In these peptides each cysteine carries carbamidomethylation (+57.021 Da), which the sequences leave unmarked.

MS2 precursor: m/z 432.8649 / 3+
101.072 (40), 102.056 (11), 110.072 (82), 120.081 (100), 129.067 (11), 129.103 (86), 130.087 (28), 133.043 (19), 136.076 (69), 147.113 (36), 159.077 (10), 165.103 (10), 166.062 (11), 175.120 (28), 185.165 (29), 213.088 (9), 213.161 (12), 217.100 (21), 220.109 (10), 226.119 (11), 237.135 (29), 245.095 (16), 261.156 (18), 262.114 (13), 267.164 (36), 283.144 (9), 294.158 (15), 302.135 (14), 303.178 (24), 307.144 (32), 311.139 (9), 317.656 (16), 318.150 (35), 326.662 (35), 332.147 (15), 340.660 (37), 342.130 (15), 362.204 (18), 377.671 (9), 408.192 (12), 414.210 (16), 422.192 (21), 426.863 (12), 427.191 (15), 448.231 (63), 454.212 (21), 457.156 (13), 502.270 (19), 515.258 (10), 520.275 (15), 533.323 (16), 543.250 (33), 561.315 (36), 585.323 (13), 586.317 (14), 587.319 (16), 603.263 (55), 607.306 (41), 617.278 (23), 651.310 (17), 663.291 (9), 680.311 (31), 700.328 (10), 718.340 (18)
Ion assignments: y1 +K = 147.11, y2 +C = 307.14, y3 +F = 454.21, y4 +Y = 617.28, y5++ +H = 377.67, b3 +QRE = 414.21, b4 +E = 543.25, b5 +H = 680.31, b5++ = 340.66, b6++ +Y = 422.19, y1-H2O = 129.10, y1-NH3 = 130.09, b5-NH3 = 663.29, b5-NH3++ = 332.15, a1 = 101.07, a4 = 515.26, precursor-H2O+++ = 426.86, precursor-NH3+++ = 427.19, E immonium = 102.06, H immonium = 110.07, F immonium = 120.08, C(cam) immonium = 133.04, Y immonium = 136.08
Best hit: QREEHYFCK
Estimated confidence: 0.99
PTMs: only the fixed ones | Bond coverage: 6 of 8 | From protein: ADP-ribose glycohydrolase MACROD1 (MACROD1, Q9BQ69) | Position in protein: 109-117 | Taxon: Homo sapiens | Measured neutral mass: 1295.573 Da | Order not fixed by the main ion series: Q1-E3

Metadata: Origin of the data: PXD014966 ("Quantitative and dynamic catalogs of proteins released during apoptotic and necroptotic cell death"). The sample was obtained from Homo sapiens. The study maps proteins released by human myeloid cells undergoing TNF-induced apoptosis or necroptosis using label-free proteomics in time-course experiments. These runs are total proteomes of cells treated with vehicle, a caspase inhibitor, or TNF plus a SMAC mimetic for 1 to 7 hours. The sample: time: 7 h; method: label-free. Peptides were generated by digestion with trypsin. Ion dissociation was performed by HCD.